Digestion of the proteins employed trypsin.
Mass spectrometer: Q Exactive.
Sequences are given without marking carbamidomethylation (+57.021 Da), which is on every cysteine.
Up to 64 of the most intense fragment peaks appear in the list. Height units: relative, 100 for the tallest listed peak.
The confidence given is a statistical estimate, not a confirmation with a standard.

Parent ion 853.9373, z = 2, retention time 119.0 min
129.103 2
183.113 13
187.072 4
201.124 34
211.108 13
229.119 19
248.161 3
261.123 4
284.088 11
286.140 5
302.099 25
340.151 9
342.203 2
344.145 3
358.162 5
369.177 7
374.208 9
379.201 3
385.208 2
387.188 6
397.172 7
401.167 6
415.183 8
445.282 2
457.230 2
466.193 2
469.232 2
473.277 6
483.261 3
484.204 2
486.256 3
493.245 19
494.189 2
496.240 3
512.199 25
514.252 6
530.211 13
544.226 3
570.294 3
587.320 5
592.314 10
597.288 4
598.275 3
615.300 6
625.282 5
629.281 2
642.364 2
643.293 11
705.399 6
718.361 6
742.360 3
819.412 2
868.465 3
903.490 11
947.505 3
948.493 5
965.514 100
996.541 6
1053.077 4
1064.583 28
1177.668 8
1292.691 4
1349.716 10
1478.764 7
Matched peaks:
y1-H2O	129.103
internal EG	187.072
a2	201.124
b2-H2O	211.108
b2	229.119
y2	248.161
internal PY	261.123
internal EGD-H2O	284.088
internal VEG	286.140
internal EGD	302.099
b3-H2O	340.151
b3	358.162
internal PYL	374.208
y3	379.201
internal GDIV	385.208
a4	387.188
b4-H2O	397.172
internal VEGD	401.167
b4	415.183
internal IVPY	473.277
y8++	483.261
y4	493.245
b5-H2O	512.199
b5	530.211
internal PYLVN	587.320
y5	592.314
a6	615.300
b6-H2O	625.282
b6	643.293
y6	705.399
internal PYLVNM	718.361
b7	742.360
y7	868.465
y8-H2O	947.505
y8-NH3	948.493
y8	965.514
y9	1064.583
y10	1177.668
y11	1292.691
y12	1349.716
y13	1478.764
Candidate: EVEGDIVPYLVNMTK [99%]
Mods: none | Elemental formula: C76H123N17O25S | Precursor mass error: +0.2 ppm | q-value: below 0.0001 | Residues whose order the peaks leave open: E1-V2, T14-K15